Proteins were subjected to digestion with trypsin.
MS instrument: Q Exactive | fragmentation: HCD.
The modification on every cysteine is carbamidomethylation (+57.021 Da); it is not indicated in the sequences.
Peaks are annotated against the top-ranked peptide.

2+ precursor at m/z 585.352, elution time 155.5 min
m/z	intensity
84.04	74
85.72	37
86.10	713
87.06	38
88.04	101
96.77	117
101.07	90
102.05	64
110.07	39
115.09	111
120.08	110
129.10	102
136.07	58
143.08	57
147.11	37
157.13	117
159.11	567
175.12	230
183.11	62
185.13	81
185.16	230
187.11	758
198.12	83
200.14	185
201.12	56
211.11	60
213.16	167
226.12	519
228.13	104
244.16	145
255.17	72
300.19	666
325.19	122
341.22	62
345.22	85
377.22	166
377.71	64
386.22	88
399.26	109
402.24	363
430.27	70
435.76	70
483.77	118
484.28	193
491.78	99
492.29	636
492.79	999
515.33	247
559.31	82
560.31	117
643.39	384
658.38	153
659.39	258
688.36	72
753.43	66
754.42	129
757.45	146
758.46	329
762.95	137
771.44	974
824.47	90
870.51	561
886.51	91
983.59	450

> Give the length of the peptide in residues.
Number of residues: 11.

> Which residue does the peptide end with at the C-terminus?
Arginine, written R.

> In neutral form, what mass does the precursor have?
1168.689 Da, which is the difference m/z − 1.00728 multiplied by 2.

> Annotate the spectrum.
{"y1": 175.12, "y3": 345.22, "y4": 402.24, "y5": 515.33, "y6": 643.39, "y7": 771.44, "y7++": 386.22, "y8": 870.51, "y8++": 435.76, "y9": 983.59, "b2": 187.11, "b3": 300.19, "b4": 399.26, "y7-NH3": 754.42, "y7-NH3++": 377.71, "a2": 159.11, "int VL-CO": 185.16, "int VQ-CO": 200.14, "int VL": 213.16, "int VQ": 228.13, "int LVQ": 341.22, "immonium Q-NH3": 84.04, "immonium L/I": 86.10, "immonium Q": 101.07}

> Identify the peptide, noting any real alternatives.
SVLVQQLGGLR
Confidence in the match: confident, 99%

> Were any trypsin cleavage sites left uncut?
It has none.